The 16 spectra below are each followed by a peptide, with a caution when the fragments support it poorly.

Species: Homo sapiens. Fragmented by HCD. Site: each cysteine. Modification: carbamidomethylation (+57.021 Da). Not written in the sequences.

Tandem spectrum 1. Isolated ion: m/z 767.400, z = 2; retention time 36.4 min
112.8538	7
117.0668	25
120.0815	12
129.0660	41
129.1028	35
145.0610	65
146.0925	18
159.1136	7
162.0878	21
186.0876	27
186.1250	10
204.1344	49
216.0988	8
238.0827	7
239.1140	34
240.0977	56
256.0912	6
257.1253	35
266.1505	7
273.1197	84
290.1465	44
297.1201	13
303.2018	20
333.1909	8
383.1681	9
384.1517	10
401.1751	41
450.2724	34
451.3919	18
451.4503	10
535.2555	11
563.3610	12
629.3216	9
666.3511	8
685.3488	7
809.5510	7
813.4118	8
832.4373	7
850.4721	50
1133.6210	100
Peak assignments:
204.1344: y2
303.2018: y3
450.2724: y4
563.3610: y5
850.4721: y8
1133.6210: y11
145.0610: b2
273.1197: b3
401.1751: b4
129.1028: y1-H2O
186.1250: y2-H2O
256.0912: b3-NH3
383.1681: b4-H2O
384.1517: b4-NH3
117.0668: a2
186.0876: int GQ
257.1253: int QQ
120.0815: immonium F
Potential peptides:
1. SGQQPSVGTEIFVGK (near certain, 99%)
Share of listed intensity explained: 64%
Organism: Homo sapiens

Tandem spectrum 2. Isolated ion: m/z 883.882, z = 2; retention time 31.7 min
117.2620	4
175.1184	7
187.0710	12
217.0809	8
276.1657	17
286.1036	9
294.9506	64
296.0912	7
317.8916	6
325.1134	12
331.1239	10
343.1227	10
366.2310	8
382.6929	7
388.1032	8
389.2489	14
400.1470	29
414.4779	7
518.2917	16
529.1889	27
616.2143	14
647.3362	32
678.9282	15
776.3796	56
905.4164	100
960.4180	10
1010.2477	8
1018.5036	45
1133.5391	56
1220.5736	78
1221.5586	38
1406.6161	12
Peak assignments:
175.1184: y1
276.1657: y2
389.2489: y3
518.2917: y4
647.3362: y5
776.3796: y6
905.4164: y7
1018.5036: y8
1133.5391: y9
1220.5736: y10
1406.6161: y12
217.0809: b2
286.1036: b3-H2O
343.1227: b4-H2O
400.1470: b5-H2O
529.1889: b6-H2O
616.2143: b7-H2O
187.0710: int GE
331.1239: int SGGE
Potential peptides:
1. (ac)-SSSGGESDIEEEELTR (near certain, 99%)
Share of listed intensity explained: 74%
Organism: Homo sapiens

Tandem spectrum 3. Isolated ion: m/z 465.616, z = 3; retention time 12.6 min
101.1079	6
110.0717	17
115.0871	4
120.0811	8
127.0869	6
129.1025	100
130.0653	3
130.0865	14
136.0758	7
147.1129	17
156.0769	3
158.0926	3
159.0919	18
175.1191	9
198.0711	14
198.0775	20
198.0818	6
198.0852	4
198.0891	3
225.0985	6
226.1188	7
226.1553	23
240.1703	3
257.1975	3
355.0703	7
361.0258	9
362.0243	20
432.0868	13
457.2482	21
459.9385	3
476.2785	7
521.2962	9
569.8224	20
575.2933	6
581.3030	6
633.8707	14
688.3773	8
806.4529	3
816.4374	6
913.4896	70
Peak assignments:
147.1129: y1
575.2933: y4
688.3773: y5
816.4374: y6
913.4896: y7
457.2482: y7^2+
521.2962: y8^2+
569.8224: y9^2+
633.8707: y10^2+
257.1975: b2
129.1025: b2^2+
130.0865: y1-NH3
240.1703: b2-NH3
101.1079: a1
459.9385: precursor-NH3^3+
226.1188: int PQ
226.1553: int KP
581.3030: int PQINQ
159.0919: immonium W
Potential peptides:
1. KKPKPQINQWK (near certain, 99%)
Share of listed intensity explained: 67%
Organism: Homo sapiens

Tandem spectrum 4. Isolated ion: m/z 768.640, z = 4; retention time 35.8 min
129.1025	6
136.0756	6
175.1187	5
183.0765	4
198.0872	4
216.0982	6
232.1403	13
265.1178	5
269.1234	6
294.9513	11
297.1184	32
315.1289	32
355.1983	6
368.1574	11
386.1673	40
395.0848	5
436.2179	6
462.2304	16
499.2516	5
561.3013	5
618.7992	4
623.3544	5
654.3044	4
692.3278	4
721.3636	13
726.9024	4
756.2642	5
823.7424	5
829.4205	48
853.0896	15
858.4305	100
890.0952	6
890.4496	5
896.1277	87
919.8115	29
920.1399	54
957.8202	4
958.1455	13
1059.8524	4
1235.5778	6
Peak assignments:
175.1187: y1
232.1403: y2
462.2304: y4
561.3013: y5
1235.5778: y11
721.3636: y19^3+
829.4205: y22^3+
858.4305: y23^3+
896.1277: y24^3+
919.8115: y25^3+
957.8202: y26^3+
315.1289: b3
386.1673: b4
499.2516: b5
183.0765: b2-H2O
297.1184: b3-H2O
368.1574: b4-H2O
198.0872: int TN-H2O
216.0982: int TN
920.1399: y25^3+ isotope
Potential peptides:
1. (ac)-GTNAISPQVPPHRRPGEPFNGQMVTEGR (very likely, 90%)
Share of listed intensity explained: 81%
Organism: Homo sapiens

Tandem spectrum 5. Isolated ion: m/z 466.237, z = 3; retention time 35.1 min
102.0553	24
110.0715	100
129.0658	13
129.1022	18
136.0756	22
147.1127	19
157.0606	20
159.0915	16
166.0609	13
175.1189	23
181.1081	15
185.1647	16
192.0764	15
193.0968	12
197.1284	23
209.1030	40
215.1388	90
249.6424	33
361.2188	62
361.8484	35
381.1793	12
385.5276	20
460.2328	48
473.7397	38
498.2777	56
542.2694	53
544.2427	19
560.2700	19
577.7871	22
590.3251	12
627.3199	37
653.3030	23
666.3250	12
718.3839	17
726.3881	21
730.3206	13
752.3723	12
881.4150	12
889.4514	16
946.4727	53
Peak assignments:
175.1189: y1
361.2188: y3
498.2777: y4
249.6424: y4^2+
627.3199: y5
726.3881: y6
889.4514: y7
946.4727: y8
473.7397: y8^2+
542.2694: y9^2+
361.8484: y9^3+
577.7871: y10^2+
385.5276: y10^3+
653.3030: b6-H2O
752.3723: b7-H2O
881.4150: b8-H2O
102.0553: a1
215.1388: a2
460.2328: precursor-H2O^3+
181.1081: int AH-CO
209.1030: int AH
110.0715: immonium H
136.0756: immonium Y
Potential peptides:
1. EIAHGYVEHSVR (near certain, 99%)
Share of listed intensity explained: 76%
Organism: Homo sapiens

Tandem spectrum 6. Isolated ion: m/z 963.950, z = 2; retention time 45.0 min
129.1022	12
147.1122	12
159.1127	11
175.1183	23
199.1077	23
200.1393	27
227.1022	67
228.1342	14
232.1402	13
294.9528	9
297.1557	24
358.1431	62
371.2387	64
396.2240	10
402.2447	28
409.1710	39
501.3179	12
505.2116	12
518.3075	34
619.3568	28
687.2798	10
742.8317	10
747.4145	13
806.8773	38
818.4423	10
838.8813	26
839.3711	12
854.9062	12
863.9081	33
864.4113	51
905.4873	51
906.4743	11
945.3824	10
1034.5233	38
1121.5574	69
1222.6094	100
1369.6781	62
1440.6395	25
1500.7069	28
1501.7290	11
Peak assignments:
175.1183: y1
371.2387: y3
518.3075: y4
619.3568: y5
747.4145: y6
818.4423: y7
905.4873: y8
1034.5233: y9
1121.5574: y10
1222.6094: y11
1369.6781: y12
1500.7069: y13
863.9081: y15^2+
806.8773: y14-NH3^2+
854.9062: y15-H2O^2+
409.1710: b4-H2O
687.2798: b6-H2O
199.1077: int PE-CO
227.1022: int PE
358.1431: int PEM
505.2116: int PEMF
864.4113: y15^2+ isotope
Potential peptides:
1. EAPEMFTSESAQTFPVR (near certain, 99%)
Share of listed intensity explained: 76%
Organism: Homo sapiens

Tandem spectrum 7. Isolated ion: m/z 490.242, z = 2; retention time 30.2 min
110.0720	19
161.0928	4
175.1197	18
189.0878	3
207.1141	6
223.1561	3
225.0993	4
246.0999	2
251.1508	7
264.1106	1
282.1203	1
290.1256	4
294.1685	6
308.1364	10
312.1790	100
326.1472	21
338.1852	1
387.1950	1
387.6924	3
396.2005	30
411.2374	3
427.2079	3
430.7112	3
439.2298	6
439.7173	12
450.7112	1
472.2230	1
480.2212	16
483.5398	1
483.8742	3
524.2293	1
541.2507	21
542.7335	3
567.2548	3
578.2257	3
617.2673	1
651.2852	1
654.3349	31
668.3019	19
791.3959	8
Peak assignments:
175.1197: y1
312.1790: y2
427.2079: y3
541.2507: y4
654.3349: y5
791.3959: y6
396.2005: y6^2+
439.7173: y7^2+
189.0878: b2
326.1472: b3
439.2298: b4
668.3019: b6
294.1685: y2-H2O
387.1950: y6-H2O^2+
430.7112: y7-H2O^2+
308.1364: b3-H2O
161.0928: a2
411.2374: a4
223.1561: int HL-CO
225.0993: int SH
251.1508: int HL
338.1852: int SHL
480.2212: int HLND
110.0720: immonium H
Potential peptides:
1. TSHLNDHR (near certain, 99%)
Share of listed intensity explained: 90%

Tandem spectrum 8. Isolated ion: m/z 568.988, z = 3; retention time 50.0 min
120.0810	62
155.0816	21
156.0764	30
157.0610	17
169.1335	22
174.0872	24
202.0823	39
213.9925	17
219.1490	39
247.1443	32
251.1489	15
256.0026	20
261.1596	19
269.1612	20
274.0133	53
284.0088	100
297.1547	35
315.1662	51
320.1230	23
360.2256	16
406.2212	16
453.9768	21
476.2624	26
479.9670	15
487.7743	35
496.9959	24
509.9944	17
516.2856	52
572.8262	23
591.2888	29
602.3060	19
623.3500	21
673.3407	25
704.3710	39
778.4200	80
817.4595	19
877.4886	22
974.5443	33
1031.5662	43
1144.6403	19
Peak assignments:
156.0764: y1
269.1612: y2
406.2212: y3
778.4200: y7
877.4886: y8
974.5443: y9
487.7743: y9^2+
1031.5662: y10
516.2856: y10^2+
1144.6403: y11
572.8262: y11^2+
202.0823: b2
315.1662: b3
251.1489: y2-H2O
297.1547: b3-H2O
174.0872: a2
155.0816: int GP
219.1490: int FV-CO
247.1443: int FV
261.1596: int IF
360.2256: int IFV
120.0810: immonium F
Potential peptides:
1. NSIFVLGPVGTTLHLH (near certain, 99%)
Share of listed intensity explained: 59%
Organism: Homo sapiens

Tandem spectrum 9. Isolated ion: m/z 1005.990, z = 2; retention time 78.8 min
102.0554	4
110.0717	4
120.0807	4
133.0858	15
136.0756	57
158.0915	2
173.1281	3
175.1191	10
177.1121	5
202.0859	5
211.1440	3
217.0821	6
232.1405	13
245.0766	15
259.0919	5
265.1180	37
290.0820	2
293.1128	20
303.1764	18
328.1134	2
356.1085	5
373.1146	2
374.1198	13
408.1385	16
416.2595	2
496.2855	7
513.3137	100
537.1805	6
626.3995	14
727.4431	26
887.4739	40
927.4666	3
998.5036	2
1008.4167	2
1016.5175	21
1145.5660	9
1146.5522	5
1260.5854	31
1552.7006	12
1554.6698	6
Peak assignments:
175.1191: y1
232.1405: y2
303.1764: y3
416.2595: y4
513.3137: y5
626.3995: y6
727.4431: y7
887.4739: y8
1016.5175: y9
1145.5660: y10
1260.5854: y11
1552.7006: y13
158.0915: y1-NH3
496.2855: y5-NH3
998.5036: y9-H2O
211.1440: int LP
217.0821: int ED-CO
245.0766: int ED
259.0919: int EE
265.1180: int YE-CO
290.0820: int EC
293.1128: int YE
356.1085: int EDE-H2O
374.1198: int EDE
408.1385: int YED
537.1805: int YEDE
102.0554: immonium E
120.0807: immonium F
136.0756: immonium Y
Potential peptides:
1. (ac)-FLRYEDEECTLPIAGR (near certain, 99%)
Share of listed intensity explained: 91%
Organism: Homo sapiens

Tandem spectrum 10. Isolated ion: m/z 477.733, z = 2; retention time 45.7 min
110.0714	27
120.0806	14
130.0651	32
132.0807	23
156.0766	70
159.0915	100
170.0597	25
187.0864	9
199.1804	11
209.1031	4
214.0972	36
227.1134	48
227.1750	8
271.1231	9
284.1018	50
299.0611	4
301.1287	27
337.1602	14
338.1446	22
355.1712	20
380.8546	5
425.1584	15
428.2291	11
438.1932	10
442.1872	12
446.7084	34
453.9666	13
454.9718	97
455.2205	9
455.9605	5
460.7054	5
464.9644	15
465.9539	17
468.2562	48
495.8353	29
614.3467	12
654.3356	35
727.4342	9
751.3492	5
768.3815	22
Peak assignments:
156.0766: y1
227.1134: y2
355.1712: y3
468.2562: y4
654.3356: y5
768.3815: y6
301.1287: b2
209.1031: y2-H2O
337.1602: y3-H2O
338.1446: y3-NH3
751.3492: y6-NH3
284.1018: b2-NH3
428.2291: int WLQ
110.0714: immonium H
159.0915: immonium W
Potential peptides:
1. WNWLQAH (near certain, 99%)
Share of listed intensity explained: 52%
Organism: Homo sapiens

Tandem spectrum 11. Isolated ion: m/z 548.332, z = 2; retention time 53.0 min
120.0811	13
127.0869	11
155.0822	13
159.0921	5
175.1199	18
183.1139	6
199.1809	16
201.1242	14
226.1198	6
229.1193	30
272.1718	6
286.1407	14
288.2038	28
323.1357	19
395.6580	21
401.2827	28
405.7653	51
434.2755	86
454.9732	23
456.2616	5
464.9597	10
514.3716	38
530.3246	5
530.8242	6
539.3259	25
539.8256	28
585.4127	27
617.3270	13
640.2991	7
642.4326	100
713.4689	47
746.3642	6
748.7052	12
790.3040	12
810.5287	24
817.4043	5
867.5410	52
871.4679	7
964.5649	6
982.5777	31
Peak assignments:
175.1199: y1
288.2038: y2
514.3716: y4
585.4127: y5
642.4326: y6
713.4689: y7
810.5287: y8
405.7653: y8^2+
867.5410: y9
434.2755: y9^2+
982.5777: y10
229.1193: b2
286.1407: b3
964.5649: y10-H2O
201.1242: a2
539.3259: precursor-H2O^2+
127.0869: int GP-CO
155.0822: int GP
226.1198: int GPA
539.8256: precursor-H2O^2+ isotope
Potential peptides:
1. LDGPAGALLLR (near certain, 99%)
Share of listed intensity explained: 74%
Organism: Homo sapiens

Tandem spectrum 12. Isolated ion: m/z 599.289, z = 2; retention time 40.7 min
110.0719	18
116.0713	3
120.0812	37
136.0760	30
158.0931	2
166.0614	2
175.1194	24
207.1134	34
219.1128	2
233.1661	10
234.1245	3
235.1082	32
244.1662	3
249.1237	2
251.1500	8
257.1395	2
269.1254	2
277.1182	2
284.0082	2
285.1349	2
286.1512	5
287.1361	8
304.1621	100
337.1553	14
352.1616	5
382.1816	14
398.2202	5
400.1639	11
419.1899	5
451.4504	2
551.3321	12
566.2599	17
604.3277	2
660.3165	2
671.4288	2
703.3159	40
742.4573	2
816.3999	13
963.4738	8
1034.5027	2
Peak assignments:
175.1194: y1
304.1621: y2
419.1899: y3
566.2599: y4
703.3159: y5
352.1616: y5^2+
816.3999: y6
963.4738: y7
1034.5027: y8
235.1082: b2
382.1816: b3
158.0931: y1-NH3
286.1512: y2-H2O
287.1361: y2-NH3
207.1134: a2
219.1128: int AF
251.1500: int IH
257.1395: int HF-CO
285.1349: int HF
398.2202: int FIH
400.1639: int HFD
110.0719: immonium H
120.0812: immonium F
136.0760: immonium Y
Potential peptides:
1. YAFIHFDER (near certain, 99%)
Share of listed intensity explained: 87%
Organism: Homo sapiens

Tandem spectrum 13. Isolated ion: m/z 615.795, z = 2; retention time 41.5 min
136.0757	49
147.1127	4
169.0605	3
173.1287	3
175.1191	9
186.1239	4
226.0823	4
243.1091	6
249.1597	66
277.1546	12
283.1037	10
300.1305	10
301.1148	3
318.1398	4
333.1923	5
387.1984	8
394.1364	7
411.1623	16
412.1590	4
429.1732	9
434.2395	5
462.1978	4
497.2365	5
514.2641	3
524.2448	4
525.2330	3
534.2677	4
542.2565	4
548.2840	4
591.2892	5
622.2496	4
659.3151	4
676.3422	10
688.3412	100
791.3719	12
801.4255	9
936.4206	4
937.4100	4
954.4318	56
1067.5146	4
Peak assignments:
147.1127: y1
333.1923: y2
434.2395: y3
548.2840: y4
676.3422: y5
791.3719: y6
954.4318: y7
1067.5146: y8
277.1546: b2
659.3151: y5-NH3
936.4206: y7-H2O
937.4100: y7-NH3
249.1597: a2
243.1091: int QN
136.0757: immonium Y
Potential peptides:
1. YIYDQNTWK (near certain, 99%)
Share of listed intensity explained: 51%
Organism: Homo sapiens

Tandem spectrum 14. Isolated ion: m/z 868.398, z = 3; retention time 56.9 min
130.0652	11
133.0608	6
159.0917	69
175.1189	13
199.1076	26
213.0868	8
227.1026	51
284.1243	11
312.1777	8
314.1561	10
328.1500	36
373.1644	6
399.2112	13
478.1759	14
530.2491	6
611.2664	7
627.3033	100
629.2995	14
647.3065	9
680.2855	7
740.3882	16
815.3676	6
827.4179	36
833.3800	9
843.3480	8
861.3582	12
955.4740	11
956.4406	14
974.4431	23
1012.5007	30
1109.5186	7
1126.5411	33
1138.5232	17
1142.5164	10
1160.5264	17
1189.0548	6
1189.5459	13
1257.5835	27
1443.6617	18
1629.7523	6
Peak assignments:
175.1189: y1
312.1777: y2
399.2112: y3
530.2491: y4
627.3033: y5
314.1561: y5^2+
740.3882: y6
827.4179: y7
955.4740: y8
1012.5007: y9
1126.5411: y10
1257.5835: y11
629.2995: y11^2+
1443.6617: y12
1629.7523: y13
815.3676: y13^2+
1138.5232: y19^2+
1189.0548: y20^2+
227.1026: b2
328.1500: b3
611.2664: b6
861.3582: b8
974.4431: b9
1160.5264: b10
1109.5186: y10-NH3
680.2855: b7-H2O
843.3480: b8-H2O
956.4406: b9-H2O
1142.5164: b10-H2O
199.1076: a2
213.0868: int PD
284.1243: int PDA
373.1644: int WW
647.3065: int PDASYL
159.0917: immonium W
Potential peptides:
1. PETPDASYLWWMNGQSLPMSHR (near certain, 99%)
Share of listed intensity explained: 93%
Organism: Homo sapiens

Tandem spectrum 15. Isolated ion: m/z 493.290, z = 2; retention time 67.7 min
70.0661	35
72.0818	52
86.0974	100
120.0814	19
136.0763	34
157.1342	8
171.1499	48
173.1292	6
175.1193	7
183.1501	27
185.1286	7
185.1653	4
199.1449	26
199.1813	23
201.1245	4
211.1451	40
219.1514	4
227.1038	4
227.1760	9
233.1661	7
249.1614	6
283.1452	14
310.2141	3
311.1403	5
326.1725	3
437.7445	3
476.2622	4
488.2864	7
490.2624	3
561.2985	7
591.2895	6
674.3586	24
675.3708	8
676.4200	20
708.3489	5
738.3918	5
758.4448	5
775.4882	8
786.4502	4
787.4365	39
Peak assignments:
175.1193: y1
490.2624: y4
674.3586: y6
787.4365: y7
199.1449: b2
171.1499: a2
173.1292: int VT-CO
183.1501: int LP-CO
201.1245: int VT
211.1451: int LP
310.2141: int VLP
70.0661: immonium P
72.0818: immonium V
86.0974: immonium L/I
Potential peptides:
1. VVLPSDVTR (toss-up, 60%)

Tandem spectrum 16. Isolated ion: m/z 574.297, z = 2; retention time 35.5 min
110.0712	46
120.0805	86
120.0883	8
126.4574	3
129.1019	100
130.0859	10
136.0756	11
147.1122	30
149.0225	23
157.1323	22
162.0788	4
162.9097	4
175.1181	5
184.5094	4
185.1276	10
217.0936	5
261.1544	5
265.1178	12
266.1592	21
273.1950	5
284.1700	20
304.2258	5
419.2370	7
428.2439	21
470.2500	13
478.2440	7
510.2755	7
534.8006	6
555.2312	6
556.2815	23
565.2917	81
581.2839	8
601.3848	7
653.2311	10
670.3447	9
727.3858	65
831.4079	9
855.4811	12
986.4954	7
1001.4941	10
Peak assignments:
147.1122: y1
284.1700: y2
470.2500: y3
727.3858: y6
855.4811: y7
428.2439: y7^2+
129.1019: y1-H2O
130.0859: y1-NH3
266.1592: y2-H2O
419.2370: y7-H2O^2+
265.1178: a2
565.2917: precursor-H2O^2+
110.0712: immonium H
136.0756: immonium Y
Potential peptides:
1. EYKGTVWHK (near certain, 99%)
Share of listed intensity explained: 60%
Organism: Homo sapiens